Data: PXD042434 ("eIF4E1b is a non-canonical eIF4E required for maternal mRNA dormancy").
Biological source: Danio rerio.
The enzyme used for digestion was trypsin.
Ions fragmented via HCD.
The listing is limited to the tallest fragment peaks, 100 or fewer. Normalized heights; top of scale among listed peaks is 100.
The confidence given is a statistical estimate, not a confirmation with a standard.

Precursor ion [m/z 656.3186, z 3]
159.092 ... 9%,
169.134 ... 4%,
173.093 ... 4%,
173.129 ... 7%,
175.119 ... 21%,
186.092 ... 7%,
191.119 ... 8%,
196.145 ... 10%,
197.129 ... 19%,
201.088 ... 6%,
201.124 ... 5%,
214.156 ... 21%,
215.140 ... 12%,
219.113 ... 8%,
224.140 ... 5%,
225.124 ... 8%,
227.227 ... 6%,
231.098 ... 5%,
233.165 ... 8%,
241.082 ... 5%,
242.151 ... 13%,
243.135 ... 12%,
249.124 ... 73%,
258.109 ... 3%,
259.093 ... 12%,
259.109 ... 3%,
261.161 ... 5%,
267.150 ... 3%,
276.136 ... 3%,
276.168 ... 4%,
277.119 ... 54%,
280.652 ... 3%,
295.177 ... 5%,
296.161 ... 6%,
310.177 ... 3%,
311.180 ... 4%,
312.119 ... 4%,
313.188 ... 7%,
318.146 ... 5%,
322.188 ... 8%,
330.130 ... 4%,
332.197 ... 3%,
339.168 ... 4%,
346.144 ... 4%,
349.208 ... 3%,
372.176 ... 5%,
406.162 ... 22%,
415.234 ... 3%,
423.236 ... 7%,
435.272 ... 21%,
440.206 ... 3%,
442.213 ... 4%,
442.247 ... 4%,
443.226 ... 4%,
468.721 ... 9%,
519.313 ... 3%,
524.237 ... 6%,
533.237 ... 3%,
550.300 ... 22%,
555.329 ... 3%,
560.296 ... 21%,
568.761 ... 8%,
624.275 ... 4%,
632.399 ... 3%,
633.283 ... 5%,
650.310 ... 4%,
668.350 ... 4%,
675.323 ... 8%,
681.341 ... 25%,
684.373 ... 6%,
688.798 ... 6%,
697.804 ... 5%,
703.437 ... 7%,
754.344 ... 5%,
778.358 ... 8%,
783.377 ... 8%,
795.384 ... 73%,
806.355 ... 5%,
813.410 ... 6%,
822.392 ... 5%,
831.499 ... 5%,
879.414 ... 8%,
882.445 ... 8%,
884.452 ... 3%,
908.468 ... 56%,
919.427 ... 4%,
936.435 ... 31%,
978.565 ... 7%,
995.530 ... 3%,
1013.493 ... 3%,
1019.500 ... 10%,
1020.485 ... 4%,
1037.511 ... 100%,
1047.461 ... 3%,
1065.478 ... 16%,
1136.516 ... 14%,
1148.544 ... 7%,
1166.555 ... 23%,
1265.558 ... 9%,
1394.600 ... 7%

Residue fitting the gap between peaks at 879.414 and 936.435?
The observed gap, 57.021, agrees with the residue mass of glycine (G), 57.021.

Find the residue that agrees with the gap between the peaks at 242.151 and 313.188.
Gap of 71.037 observed, consistent with residue mass 71.037 for alanine (A).

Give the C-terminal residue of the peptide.
The residue is arginine (R).

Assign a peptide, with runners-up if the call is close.
- QLAFLEEAEGGFDHFTR - 99%

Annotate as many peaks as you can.
mz,ion
175.12,y1
214.16,a2
224.14,b2-H2O
225.12,b2-NH3
242.15,b2
258.11,int. AEG
276.17,y2
280.65,y4 2+
295.18,b3-H2O
296.16,b3-NH3
312.12,int. EEA-H2O
313.19,b3
330.13,int. EEA
332.20,int. LAF
372.18,int. LEE
423.24,y3
440.21,y7 2+
442.25,b4-H2O
443.23,b4-NH3
468.72,y8 2+
524.24,y9-H2O 2+
555.33,b5-H2O
560.30,y4
568.76,y10 2+
624.28,y11-H2O 2+
633.28,y11 2+
650.31,prec-H2O 3+
675.32,y5
684.37,b6-H2O
688.80,y12-H2O 2+
697.80,y12 2+
754.34,y13 2+
813.41,b7-H2O
822.39,y6
879.41,y7
884.45,b8-H2O
936.44,y8
1013.49,b9-H2O
1047.46,y9-H2O
1065.48,y9
1136.52,y10
1265.56,y11
1394.60,y12
Apparently also in the isolation window: FEELNMDLFR, charge 2, m/z 657.31; its peaks: b2 277.12, y2 322.19, b3 406.16, y3 435.27, y4 550.30, y5 681.34, y6 795.38, y7 908.47, y8 1037.51, y9 1166.56